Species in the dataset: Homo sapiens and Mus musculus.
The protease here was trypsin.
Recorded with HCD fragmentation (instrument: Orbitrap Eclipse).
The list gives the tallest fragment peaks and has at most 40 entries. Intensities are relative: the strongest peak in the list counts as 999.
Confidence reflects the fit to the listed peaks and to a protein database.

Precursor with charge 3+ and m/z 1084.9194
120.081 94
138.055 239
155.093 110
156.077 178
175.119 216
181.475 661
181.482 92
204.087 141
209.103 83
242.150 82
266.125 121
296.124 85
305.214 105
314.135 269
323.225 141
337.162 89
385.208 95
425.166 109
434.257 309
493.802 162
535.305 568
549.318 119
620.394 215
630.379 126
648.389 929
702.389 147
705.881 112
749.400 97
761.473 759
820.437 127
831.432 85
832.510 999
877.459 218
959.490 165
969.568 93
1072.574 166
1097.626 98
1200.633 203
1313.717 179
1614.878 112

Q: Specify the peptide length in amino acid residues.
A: The peptide has 26 residues.

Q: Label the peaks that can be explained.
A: 175.119 y1 +R; 702.389 y6; 831.432 y7 +E; 959.490 y8 +Q; 1072.574 y9 +L; 1200.633 y10 +Q; 1313.717 y11 +L; 1614.878 y14 +STL; 434.257 b1 +(tmtpro)-E; 535.305 b2 +T; 648.389 b3 +I; 761.473 b4 +I; 832.510 b5 +A; 969.568 b6 +H; 1097.626 b7 +Q; 549.318 b7^2; 705.881 b10^2 +PTD; 630.379 b3-18; 620.394 a3; 209.103 int. AH; 242.150 int. LQ; 266.125 int. HQ; 296.124 int. PTD-18; 314.135 int. PTD; 337.162 int. AHQ; 305.214 intact tag

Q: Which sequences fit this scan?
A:
  (tmtpro)-ETIIAHQPTDVESTLLQLQEQNTAIR (confidence 0.99)